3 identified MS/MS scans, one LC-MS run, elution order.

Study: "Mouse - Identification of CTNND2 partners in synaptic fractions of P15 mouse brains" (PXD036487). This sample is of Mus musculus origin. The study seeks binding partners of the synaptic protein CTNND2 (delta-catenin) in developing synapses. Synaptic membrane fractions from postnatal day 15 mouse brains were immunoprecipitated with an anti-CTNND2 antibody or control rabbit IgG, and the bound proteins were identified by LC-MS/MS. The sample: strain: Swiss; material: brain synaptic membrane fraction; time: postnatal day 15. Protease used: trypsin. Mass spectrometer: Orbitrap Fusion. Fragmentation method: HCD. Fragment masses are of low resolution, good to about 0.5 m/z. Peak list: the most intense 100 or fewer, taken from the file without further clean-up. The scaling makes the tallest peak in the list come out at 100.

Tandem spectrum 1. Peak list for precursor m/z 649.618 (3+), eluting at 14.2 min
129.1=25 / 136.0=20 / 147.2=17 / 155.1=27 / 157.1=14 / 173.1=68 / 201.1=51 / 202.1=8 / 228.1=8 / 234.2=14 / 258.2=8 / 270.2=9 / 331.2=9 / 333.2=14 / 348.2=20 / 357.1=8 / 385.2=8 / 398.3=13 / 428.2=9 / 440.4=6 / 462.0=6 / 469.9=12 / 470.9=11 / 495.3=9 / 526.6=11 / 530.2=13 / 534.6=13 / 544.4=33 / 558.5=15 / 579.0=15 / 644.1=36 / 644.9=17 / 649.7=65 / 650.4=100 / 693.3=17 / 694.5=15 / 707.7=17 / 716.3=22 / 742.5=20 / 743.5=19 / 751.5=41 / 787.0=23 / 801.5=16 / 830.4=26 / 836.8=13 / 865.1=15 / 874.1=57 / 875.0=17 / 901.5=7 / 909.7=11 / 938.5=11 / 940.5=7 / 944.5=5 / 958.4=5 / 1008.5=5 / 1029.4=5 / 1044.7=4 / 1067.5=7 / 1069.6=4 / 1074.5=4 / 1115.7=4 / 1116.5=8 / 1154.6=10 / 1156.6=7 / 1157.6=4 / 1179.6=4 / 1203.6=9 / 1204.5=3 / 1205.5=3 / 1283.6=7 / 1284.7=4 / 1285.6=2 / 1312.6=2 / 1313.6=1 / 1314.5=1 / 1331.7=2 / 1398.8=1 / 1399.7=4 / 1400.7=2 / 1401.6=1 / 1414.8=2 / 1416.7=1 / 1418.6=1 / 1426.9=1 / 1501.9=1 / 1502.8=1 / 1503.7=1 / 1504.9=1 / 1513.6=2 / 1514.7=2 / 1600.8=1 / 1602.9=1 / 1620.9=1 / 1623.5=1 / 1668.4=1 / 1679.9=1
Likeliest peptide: AESSASMESEHQEPVNSK - 99%
Theoretical neutral mass: 1945.8323 Da
Intensity explained: 48%
Measured neutral mass: 1945.832 Da
What each peak is: 129.1 y1-H2O, 147.2 y1, 173.1 a2, 201.1 b2, 234.2 y2, 270.2 b3-H2O, 331.2 y3-NH3, 348.2 y3, 357.1 b4-H2O, 428.2 b5-H2O, 469.9 y8++, 534.6 y9++, 544.4 y5, 644.1 precursor-H2O+++, 693.3 b13-H2O++, 707.7 y12++, 751.5 y13++, 787.0 y14++, 801.5 y7, 830.4 y15++, 865.1 y16-H2O++, 874.1 y16++, 938.5 y8 or y17++, 1067.5 y9, 1154.6 y10, 1283.6 y11, 1284.7 y11 isotope, 1414.8 y12

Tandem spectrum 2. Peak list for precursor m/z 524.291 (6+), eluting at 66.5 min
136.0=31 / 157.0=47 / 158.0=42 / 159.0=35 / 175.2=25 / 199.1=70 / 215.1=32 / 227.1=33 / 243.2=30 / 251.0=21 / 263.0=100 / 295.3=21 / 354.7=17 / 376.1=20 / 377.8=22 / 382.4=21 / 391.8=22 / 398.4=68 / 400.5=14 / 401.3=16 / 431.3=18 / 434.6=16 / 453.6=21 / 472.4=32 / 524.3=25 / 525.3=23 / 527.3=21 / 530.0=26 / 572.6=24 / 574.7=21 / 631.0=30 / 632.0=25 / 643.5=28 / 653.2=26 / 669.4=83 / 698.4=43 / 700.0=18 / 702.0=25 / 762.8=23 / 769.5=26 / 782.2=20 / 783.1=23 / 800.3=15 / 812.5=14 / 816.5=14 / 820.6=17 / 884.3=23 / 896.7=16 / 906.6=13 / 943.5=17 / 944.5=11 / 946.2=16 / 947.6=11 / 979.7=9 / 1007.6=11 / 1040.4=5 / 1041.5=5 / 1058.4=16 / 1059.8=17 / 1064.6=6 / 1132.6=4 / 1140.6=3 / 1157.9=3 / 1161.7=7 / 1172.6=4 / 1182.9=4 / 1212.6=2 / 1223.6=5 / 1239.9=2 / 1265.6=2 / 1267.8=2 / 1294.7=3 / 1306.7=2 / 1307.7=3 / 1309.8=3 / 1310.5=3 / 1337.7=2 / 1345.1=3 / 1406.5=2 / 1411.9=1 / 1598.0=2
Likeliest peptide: ASRPEQLLELLGSDHSLHHNHAALILIR - 99%
Theoretical neutral mass: 3139.7003 Da
Intensity explained: 20%
Measured neutral mass: 3139.702 Da
What each peak is: 175.2 y1, 391.8 b7++, 401.3 y3, 631.0 y17+++, 669.4 b6, 698.4 y6, 769.5 y7, 816.5 y14++, 906.6 y8, 946.2 y17++, 1007.6 b9-NH3, 1140.6 y10-NH3, 1157.9 y10, 1294.7 y11, 1307.7 b12

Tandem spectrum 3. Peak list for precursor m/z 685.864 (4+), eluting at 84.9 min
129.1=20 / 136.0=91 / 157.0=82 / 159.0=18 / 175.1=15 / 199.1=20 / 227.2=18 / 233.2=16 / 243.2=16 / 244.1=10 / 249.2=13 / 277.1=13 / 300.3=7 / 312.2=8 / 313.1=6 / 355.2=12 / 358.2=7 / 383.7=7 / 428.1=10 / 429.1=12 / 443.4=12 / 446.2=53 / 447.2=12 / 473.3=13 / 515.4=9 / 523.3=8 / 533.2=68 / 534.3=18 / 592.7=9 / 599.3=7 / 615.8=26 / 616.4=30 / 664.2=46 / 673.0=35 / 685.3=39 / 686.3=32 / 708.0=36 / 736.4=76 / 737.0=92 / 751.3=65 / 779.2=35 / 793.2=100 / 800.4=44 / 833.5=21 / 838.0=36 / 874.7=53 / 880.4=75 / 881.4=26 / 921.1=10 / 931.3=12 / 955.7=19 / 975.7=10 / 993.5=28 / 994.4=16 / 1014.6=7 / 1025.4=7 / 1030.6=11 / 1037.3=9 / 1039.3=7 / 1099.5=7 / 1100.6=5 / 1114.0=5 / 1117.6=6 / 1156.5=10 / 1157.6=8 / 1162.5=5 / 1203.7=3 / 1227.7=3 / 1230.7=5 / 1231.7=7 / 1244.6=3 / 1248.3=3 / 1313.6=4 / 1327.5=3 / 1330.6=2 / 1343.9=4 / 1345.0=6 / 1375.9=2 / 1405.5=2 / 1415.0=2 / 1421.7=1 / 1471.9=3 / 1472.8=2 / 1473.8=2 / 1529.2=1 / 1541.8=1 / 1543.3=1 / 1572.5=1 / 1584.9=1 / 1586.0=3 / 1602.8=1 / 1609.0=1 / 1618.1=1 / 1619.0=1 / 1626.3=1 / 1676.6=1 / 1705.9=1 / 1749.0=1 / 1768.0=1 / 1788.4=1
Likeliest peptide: KIIPNHELVGELAGLYLESMSPSSR - 99%
Theoretical neutral mass: 2739.4266 Da
Intensity explained: 52%
Measured neutral mass: 2739.427 Da
What each peak is: 136.0 immonium Y, 175.1 y1, 355.2 b3, 429.1 y4-NH3, 446.2 y4, 447.2 y4 isotope, 473.3 b8++, 533.2 y5, 534.3 y5 isotope, 615.8 b11++, 664.2 y6, 708.0 b13++, 736.4 b14++, 751.3 y7, 793.2 b15++, 874.7 b16++, 880.4 y8, 881.4 y8 isotope, 931.3 b17++, 993.5 y9, 994.4 y9 isotope, 1039.3 b19++, 1156.5 y10, 1157.6 y10 isotope, 1230.7 b11, 1343.9 b12, 1471.9 b14, 1472.8 b14 isotope, 1584.9 b15